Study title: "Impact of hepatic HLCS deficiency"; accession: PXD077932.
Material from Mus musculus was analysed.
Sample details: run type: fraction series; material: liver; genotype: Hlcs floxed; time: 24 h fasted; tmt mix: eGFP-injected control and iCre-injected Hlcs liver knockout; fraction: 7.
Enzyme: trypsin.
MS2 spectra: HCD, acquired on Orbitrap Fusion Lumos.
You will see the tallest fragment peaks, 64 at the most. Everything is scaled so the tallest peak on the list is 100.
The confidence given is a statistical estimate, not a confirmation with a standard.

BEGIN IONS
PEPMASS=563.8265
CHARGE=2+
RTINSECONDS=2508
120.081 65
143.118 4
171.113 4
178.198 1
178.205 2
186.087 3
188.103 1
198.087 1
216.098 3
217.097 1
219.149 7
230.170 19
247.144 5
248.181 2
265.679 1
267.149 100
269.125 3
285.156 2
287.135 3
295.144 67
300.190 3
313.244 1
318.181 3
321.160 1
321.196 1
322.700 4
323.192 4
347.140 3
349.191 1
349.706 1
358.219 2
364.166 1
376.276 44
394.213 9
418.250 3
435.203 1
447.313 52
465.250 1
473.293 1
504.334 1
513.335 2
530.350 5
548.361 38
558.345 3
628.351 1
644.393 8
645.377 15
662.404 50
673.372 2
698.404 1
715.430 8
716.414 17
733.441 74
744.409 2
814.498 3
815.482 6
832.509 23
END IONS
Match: FFVANTAK(+229.16)
Chance of being right: 99%
Formula: C51[13C]4H84N11[15N]O13; Monoisotopic mass: 1125.6385 Da; Precursor mass error: -0.1 ppm; Neutral mass: 1125.638 Da; Residues whose order the peaks leave open: none
What each peak is: a_2 = 267.149, y_5 = 733.441, b_2 = 295.144, F immonium = 120.081, y_2 = 447.313, y_4 = 662.404, y_1 = 376.276, y_3 = 548.361, y_6 = 832.509, cleaved tag = 230.170, y_5-17 = 716.414, y_4-17 = 645.377, b_3 = 394.213, y_5-18 = 715.430, y_4-18 = 644.393, internal-FV-28 = 219.149, y_6-17 = 815.482, internal-FV = 247.144, y_3-18 = 530.350, y_4-18^2+ = 322.700, y_4-17^2+ = 323.192, internal-VA-28 = 143.118, internal-VA = 171.113, internal-ANT-18 = 269.125, internal-NT = 216.098, y_6-18 = 814.498, internal-AN = 186.087, internal-ANT = 287.135, internal-FVA = 318.181, internal-VAN = 285.156, y_5-18^2+ = 358.219, internal-NT-18 = 198.087, internal-NT-28 = 188.103, b_4 = 465.250